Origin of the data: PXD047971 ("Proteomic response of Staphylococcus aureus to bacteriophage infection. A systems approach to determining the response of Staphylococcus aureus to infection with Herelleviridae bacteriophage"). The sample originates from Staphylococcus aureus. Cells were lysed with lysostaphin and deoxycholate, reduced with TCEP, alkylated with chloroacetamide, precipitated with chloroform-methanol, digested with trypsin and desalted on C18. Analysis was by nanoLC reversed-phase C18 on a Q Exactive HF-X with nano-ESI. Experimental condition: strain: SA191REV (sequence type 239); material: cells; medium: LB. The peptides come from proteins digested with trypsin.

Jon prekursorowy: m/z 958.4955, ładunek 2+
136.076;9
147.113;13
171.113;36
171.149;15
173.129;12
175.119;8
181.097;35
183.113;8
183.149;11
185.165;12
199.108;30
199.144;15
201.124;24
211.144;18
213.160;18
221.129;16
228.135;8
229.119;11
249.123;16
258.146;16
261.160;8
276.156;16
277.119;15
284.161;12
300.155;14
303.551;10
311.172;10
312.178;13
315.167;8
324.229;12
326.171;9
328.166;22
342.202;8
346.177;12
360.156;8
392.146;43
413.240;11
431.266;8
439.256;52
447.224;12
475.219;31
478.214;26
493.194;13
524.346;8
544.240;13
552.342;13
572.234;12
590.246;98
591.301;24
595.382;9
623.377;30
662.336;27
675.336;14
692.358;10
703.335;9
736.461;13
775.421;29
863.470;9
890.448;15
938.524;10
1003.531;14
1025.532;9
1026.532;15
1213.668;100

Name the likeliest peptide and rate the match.
PTFEDIPLLDLALSDEK (almost certain)

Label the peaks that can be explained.
147.11  y1
171.11  a2
173.13  internal LS-CO
181.10  b2-H2O
183.11  internal LS-H2O
183.15  internal IP-CO
199.11  b2
201.12  internal LS
211.14  internal IP
221.13  internal TF-CO
229.12  internal DI
249.12  internal TF
258.15  y2-H2O
276.16  y2
277.12  internal FE
300.16  internal DLA
324.23  internal IPL
326.17  internal DIP
328.17  b3-H2O
342.20  internal LLD
346.18  b3
392.15  internal FED
413.24  internal LDLA
439.26  internal DIPL
447.22  a4
475.22  b4
478.21  y4
493.19  internal TFED
552.34  internal PLLDL
572.23  b5-H2O
590.25  b5
591.30  y5
623.38  internal PLLDLA
662.34  y6
675.34  a6
703.34  b6
775.42  y7
890.45  y8
1003.53  y9
1213.67  y11

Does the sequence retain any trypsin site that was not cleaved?
The peptide contains none.

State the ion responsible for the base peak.
At m/z 1213.668: y11, corresponding to the last 11 residues (PLLDLALSDEK), charge 1+.

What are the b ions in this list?
b2, b3, b4, b5 and b6.

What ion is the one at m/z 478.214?
mz=478.214; ion=y4; description=the last 4 residues (SDEK), charge 1+